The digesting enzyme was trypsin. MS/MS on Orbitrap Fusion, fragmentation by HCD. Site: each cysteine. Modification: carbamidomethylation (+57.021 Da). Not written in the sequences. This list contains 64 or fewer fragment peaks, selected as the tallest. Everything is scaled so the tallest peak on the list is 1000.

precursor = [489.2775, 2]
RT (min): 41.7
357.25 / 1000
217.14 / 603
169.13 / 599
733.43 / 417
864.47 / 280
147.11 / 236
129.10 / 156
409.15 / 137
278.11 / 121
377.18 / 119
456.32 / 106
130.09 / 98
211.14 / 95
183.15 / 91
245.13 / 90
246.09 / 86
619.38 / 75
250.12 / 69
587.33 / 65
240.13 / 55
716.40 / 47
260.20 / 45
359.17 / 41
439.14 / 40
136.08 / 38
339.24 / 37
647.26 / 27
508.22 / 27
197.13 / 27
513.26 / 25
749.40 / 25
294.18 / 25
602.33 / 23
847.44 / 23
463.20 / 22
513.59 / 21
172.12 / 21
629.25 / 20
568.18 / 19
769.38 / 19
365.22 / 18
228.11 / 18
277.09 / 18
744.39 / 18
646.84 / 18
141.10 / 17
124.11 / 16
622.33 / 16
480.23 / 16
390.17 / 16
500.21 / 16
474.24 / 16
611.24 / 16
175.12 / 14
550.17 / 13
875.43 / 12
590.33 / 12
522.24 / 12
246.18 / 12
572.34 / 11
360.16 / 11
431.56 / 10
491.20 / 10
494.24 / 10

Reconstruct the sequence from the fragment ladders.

Given a precursor m/z of 489.2775 and a charge of 2+, the neutral mass equals 976.540 Da.

y ions in order from the C-terminus, measured from water plus a proton (19.018):
y1 147.11: +128.09 = K
y2 260.20: +113.09 = L/I
y3 357.25: +97.05 = P
y4 456.32: +99.07 = V
y5 619.38: +163.06 = Y
y6 733.43: +114.05 = N
y7 864.47: +131.04 = M
Difference between MH+ and the last y ion: 113.08 = L/I

b ladder as read from the N-terminus, with a proton (1.007) as the base:
b2 245.13: +244.12 = maybe F + P, or L/I + M; order not shown
b3 359.17: +114.04 = N
b4 522.24: +163.07 = Y

Result: IMNYVPIK, 976.542 Da (calculated). The masses do not tell L from I, so that choice is not read from the ladders.

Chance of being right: 99%
Labelled peaks: y1-18 129.10 | y1-17 130.09 | Imm-Y 136.08 | y1 147.11 | internal VP-28 169.13 | internal PI-28 183.15 | internal VP 197.13 | internal PI 211.14 | a2 217.14 | b2 245.13 | internal MN 246.09 | internal NY-28 250.12 | y2 260.20 | internal NY 278.11 | y3-18 339.24 | y3 357.25 | b3 359.17 | internal NYV 377.18 | internal MNY 409.15 | y4 456.32 | internal NYVP 474.24 | a4 494.24 | internal MNYV 508.22 | b4 522.24 | y5 619.38 | y6-17 716.40 | y6 733.43 | y7-17 847.44 | y7 864.47